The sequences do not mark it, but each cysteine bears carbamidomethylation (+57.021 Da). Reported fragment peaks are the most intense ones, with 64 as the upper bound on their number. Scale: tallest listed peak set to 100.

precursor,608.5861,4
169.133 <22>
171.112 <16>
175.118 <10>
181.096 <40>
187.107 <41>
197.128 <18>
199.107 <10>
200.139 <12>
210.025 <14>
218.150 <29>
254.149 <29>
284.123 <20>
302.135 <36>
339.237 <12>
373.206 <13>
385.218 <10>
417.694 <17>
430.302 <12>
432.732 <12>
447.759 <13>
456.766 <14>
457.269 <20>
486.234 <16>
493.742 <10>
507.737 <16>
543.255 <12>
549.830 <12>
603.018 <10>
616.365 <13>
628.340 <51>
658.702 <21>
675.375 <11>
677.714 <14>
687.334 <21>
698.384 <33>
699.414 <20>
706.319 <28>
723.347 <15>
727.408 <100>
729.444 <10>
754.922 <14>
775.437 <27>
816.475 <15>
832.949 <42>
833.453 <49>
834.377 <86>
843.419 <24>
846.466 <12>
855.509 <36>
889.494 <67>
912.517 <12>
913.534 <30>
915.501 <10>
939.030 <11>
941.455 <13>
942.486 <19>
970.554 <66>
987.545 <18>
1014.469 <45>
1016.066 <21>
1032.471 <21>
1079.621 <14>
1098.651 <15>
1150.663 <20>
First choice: VSDVGPVIDAEAKAGLEQHIAALK
ID confidence: 0.90
Also possible: nothing close
Mods: none
Calculated monoisotopic mass: 2430.3118 Da
Mass error: +1.4 ppm
Matched intensity: 28%
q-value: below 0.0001
Organism: Pseudomonas aeruginosa
Fragment ions: b2 = 187.107, int VGP = 254.149, b3-18 = 284.123, b3 = 302.135, y19^3+ = 658.702, y20^3+ = 677.714, y15^2+ = 775.437, y16^2+ = 832.949, y16^2+ 13C = 833.453, y17^2+ = 889.494, y18^2+ = 939.030, y19^2+ = 987.545, y20^2+ = 1016.066, y10 = 1079.621, y11 = 1150.663

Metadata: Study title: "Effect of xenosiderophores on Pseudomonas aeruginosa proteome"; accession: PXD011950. The sample analysed here came from Pseudomonas aeruginosa PAO1. Conditions of this sample: strain: PAO1; material: cell lysate; medium: iron-starvation medium. Protein digestion was performed with trypsin. The experiment used Q Exactive as its mass spectrometer.